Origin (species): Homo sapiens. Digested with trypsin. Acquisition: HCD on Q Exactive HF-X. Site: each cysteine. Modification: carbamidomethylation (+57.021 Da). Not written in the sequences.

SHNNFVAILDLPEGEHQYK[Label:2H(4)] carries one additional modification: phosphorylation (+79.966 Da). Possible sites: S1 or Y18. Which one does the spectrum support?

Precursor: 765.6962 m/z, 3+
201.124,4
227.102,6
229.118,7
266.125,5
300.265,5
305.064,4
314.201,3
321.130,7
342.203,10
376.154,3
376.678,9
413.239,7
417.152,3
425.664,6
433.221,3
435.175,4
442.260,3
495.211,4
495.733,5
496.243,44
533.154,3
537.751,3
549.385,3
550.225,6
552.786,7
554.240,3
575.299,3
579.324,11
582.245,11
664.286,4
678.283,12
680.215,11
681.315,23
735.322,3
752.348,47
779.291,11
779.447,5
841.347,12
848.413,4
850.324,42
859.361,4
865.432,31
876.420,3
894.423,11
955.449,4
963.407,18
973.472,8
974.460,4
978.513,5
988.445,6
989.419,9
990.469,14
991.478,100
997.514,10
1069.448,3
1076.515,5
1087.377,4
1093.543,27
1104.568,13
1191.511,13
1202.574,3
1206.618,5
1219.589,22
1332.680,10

S1 carries the modification: S[Phospho]HNNFVAILDLPEGEHQYK[Label:2H(4)]. There is a fit between y8(2+) at 496.243, b7 at 850.324 and y8 at 991.478 and S1, and none between y8(2+) at 496.243, b7 at 850.324 and y8 at 991.478 and Y18.

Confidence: 99%
Annotated peaks: y2 at 314.201; y3 at 442.260; y4 at 579.324; y7 at 894.423; y8 at 991.478; y8(2+) at 496.243; y9 at 1104.568; y9(2+) at 552.786; y10 at 1219.589; y11 at 1332.680; b2 at 305.064; b4 at 533.154; b5 at 680.215; b6 at 779.291; b7 at 850.324; b7(2+) at 425.664; b8 at 963.407; b10 at 1191.511; y7-H2O at 876.420; y8-H2O at 973.472; y8-NH3 at 974.460; y10-NH3 at 1202.574; b3-H3PO4 at 321.130; b4-H3PO4 at 435.175; b5-H3PO4 at 582.245; b6-H3PO4 at 681.315; b7-H3PO4 at 752.348; b7-H3PO4(2+) at 376.678; b7-NH3(2+) at 417.152; b8-H3PO4 at 865.432; b8-H3PO4(2+) at 433.221; b9-H3PO4 at 978.513; b10-H3PO4 at 1093.543; b11-H3PO4 at 1206.618; int LD-CO at 201.124; int PE at 227.102; int LD at 229.118; int HQ at 266.125; int ILD at 342.203; int AILD at 413.239; int PEGEH at 550.225; int PEGEHQ at 678.283